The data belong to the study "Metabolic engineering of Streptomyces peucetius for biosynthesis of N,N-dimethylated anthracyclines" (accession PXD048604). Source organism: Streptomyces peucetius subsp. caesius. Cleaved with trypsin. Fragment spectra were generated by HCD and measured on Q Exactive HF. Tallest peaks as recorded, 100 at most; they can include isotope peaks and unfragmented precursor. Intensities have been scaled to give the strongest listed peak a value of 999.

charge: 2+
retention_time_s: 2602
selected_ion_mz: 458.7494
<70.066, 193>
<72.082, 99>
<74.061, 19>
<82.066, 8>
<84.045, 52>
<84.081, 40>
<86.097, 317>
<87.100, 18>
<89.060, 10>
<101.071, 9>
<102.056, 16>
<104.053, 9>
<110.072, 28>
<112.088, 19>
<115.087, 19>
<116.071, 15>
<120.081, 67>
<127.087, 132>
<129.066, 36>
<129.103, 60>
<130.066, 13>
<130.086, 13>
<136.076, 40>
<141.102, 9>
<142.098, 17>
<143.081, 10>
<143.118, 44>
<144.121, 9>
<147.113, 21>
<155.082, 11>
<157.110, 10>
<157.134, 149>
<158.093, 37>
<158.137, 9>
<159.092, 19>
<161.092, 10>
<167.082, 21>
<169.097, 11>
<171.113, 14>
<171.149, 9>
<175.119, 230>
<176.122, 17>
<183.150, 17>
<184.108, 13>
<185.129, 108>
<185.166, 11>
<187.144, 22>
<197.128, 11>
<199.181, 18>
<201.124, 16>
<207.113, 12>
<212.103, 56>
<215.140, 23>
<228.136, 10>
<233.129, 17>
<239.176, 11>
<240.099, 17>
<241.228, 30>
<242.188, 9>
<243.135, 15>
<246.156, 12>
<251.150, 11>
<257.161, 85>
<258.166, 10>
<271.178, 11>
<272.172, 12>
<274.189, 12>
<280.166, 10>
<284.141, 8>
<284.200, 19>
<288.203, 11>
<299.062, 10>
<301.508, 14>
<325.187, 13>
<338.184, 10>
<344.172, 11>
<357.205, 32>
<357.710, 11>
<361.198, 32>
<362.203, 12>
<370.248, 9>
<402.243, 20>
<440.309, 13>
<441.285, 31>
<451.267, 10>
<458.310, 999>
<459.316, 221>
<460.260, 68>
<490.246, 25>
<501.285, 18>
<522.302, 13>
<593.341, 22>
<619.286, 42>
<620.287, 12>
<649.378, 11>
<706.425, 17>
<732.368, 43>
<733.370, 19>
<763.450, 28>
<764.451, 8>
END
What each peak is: 175.119 -> y1 +R; 361.198 -> y2 +W; 490.246 -> y3 +E; 619.286 -> y4 +E; 732.368 -> y5 +L; 185.129 -> b2 +AL; 157.110 -> y1-H2O; 158.093 -> y1-NH3; 344.172 -> y2-NH3; 157.134 -> a2; 84.045 -> imm. E-H2O; 86.097 -> imm. L/I; 102.056 -> imm. E; 112.088 -> imm. R-NH3; 159.092 -> imm. W; 87.100 -> imm. L/I M+1; 158.137 -> a2 M+1; 176.122 -> y1 M+1; 362.203 -> y2 M+1; 620.287 -> y4 M+1; 733.370 -> y5 M+1
Sequence: ALLEEWR
Confidence: strong
Modified residues: none; Molecular formula: C42H65N11O12; Theoretical neutral mass: 915.4814 Da; Precursor mass error: +3.1 ppm; Cleavages seen: 5 of 6; Organism: Streptomyces peucetius; Order not shown by the fragments: A1-L2